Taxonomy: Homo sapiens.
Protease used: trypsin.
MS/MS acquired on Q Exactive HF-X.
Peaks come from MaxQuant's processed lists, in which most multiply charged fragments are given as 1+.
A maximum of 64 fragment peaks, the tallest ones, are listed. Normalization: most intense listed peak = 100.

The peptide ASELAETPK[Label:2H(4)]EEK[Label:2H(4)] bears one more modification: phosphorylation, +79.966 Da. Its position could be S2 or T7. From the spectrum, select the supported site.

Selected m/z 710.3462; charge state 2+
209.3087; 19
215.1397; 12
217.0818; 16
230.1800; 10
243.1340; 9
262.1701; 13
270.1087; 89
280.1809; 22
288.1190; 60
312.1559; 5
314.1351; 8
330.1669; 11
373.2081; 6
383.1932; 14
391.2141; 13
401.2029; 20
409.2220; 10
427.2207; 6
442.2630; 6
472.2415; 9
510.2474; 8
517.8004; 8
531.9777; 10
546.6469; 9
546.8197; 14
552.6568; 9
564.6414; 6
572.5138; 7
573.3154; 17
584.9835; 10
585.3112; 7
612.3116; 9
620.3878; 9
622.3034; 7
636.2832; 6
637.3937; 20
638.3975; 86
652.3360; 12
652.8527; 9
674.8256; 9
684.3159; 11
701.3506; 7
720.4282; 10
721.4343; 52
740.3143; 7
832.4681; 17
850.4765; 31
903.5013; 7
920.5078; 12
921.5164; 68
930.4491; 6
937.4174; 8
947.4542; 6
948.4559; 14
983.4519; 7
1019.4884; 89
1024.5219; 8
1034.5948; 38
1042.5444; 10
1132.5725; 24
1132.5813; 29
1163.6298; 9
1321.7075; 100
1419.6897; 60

ion(s): b3 at 288.1190, y8 at 1019.4884 and y9 at 1132.5725 | fits: T7 | does not fit: S2. The modification is on T7: ASELAET[Phospho]PK[Label:2H(4)]EEK[Label:2H(4)].

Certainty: 99%
Ion assignments:
* 280.1809 = y2 +EK[Label:2H(4)]
* 409.2220 = y3 +E
* 638.3975 = y5 +PK[Label:2H(4)]
* 948.4559 = y7 +ET[Phospho]
* 1019.4884 = y8 +A
* 510.2474 = y8^2
* 1132.5725 = y9 +L
* 674.8256 = y11^2 +SE
* 288.1190 = b3 +ASE
* 401.2029 = b4 +L
* 472.2415 = b5 +A
* 262.1701 = y2-H2O
* 391.2141 = y3-H2O
* 620.3878 = y5-H2O
* 721.4343 = y6-H3PO4
* 850.4765 = y7-H3PO4
* 930.4491 = y7-H2O
* 921.5164 = y8-H3PO4
* 1034.5948 = y9-H3PO4
* 517.8004 = y9-H3PO4^2
* 1163.6298 = y10-H3PO4
* 622.3034 = y10-H2O^2
* 270.1087 = b3-H2O
* 383.1932 = b4-H2O
* 684.3159 = b7-H3PO4
* 1042.5444 = b10-H3PO4
* 373.2081 = a4
* 1419.6897 = precursor
* 215.1397 = internal-EL-CO
* 217.0818 = internal-SE
* 230.1800 = internal-PK[Label:2H(4)]
* 243.1340 = internal-EL
* 312.1559 = internal-SEL-H2O
* 330.1669 = internal-SEL